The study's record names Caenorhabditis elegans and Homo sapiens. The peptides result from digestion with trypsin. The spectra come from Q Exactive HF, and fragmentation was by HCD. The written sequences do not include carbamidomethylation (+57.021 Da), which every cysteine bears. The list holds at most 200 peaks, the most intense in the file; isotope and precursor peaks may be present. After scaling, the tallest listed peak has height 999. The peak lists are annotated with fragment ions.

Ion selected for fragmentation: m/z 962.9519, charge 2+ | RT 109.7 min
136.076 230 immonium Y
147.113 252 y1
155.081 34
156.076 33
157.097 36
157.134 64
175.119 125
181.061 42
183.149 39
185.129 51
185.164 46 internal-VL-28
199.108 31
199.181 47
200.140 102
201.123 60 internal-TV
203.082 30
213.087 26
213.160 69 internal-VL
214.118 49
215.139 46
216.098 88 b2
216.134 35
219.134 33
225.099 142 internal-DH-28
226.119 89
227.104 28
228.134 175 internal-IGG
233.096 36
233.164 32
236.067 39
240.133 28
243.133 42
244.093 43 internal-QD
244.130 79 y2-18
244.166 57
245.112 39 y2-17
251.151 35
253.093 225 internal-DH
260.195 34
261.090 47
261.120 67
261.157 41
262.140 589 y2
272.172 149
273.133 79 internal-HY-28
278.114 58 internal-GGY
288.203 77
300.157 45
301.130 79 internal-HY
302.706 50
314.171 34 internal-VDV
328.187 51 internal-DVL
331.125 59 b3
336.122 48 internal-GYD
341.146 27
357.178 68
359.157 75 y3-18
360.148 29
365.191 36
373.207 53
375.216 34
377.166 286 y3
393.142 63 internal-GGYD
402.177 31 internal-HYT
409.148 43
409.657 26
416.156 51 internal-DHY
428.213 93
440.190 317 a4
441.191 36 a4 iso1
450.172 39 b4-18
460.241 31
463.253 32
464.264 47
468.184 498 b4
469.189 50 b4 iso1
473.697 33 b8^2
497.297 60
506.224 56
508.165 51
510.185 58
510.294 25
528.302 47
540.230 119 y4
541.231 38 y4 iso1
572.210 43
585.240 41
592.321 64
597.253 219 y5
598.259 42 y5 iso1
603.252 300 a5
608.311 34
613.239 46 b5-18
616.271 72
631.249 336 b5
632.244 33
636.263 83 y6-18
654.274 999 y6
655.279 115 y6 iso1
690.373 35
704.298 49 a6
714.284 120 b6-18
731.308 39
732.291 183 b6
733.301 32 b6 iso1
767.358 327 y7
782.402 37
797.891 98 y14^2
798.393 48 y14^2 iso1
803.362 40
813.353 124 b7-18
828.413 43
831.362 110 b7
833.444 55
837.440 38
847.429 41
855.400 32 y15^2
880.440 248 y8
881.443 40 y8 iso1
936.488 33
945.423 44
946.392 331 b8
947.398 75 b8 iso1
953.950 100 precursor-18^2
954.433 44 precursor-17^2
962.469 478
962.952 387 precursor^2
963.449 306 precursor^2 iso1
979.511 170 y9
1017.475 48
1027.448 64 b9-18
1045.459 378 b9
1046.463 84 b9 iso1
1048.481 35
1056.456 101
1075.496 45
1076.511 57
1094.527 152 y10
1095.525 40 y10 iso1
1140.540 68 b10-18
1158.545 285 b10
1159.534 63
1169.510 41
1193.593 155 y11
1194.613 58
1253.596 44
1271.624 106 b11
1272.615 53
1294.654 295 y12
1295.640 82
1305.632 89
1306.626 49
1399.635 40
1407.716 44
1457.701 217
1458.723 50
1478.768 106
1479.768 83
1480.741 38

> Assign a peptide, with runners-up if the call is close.
SQDHYTVDVLIGGYDDK (confidence 0.99)

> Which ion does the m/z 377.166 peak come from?
The ion observed at m/z 377.166 is y3. It represents the last 3 residues (DDK), charge 1+.